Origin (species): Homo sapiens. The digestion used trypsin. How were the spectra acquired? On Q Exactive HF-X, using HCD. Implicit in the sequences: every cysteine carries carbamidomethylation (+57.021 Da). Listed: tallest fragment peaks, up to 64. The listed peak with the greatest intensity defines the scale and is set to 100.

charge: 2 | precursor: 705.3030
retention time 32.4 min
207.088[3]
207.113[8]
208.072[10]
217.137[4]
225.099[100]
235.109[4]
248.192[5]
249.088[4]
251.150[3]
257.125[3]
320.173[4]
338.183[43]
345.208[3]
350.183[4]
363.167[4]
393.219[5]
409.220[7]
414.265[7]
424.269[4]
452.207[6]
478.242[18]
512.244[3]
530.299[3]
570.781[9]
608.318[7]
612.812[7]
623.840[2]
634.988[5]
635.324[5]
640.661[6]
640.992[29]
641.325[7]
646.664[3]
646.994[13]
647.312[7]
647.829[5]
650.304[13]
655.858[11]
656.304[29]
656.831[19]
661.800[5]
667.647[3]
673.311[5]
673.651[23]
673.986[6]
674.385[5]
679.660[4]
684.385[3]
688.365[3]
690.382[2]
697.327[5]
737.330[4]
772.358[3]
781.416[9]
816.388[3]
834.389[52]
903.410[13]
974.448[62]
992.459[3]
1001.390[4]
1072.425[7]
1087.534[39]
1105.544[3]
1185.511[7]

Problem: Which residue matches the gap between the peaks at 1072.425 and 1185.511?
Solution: The step is 113.086; leucine or isoleucine (L/I) has residue mass 113.084 and matches it.

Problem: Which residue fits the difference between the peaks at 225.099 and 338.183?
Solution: For a gap of 113.084, the match is leucine or isoleucine (L/I), with residue mass 113.084.

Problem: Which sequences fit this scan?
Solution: SHIAS[+79.9663]PSPCPDR[+6.0201]
Conf.: secure

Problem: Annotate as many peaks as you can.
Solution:
* 207.088 = b2-H2O
* 225.099 = b2
* 251.150 = int(HI)
* 320.173 = b3-H2O
* 338.183 = b3
* 393.219 = y3
* 409.220 = b4
* 452.207 = y8-H3PO4 2+
* 478.242 = b5-H3PO4
* 650.304 = y5
* 737.330 = y6
* 834.389 = y7
* 903.410 = y8-H3PO4
* 974.448 = y9-H3PO4
* 1001.390 = y8
* 1072.425 = y9
* 1087.534 = y10-H3PO4
* 1185.511 = y10

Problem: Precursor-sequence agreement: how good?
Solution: That is an error of +0.9 ppm, since the calculated m/z is 705.3024.

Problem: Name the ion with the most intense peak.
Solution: The ion at m/z 225.099 is b2, corresponding to the first 2 residues (SH), charge 1+.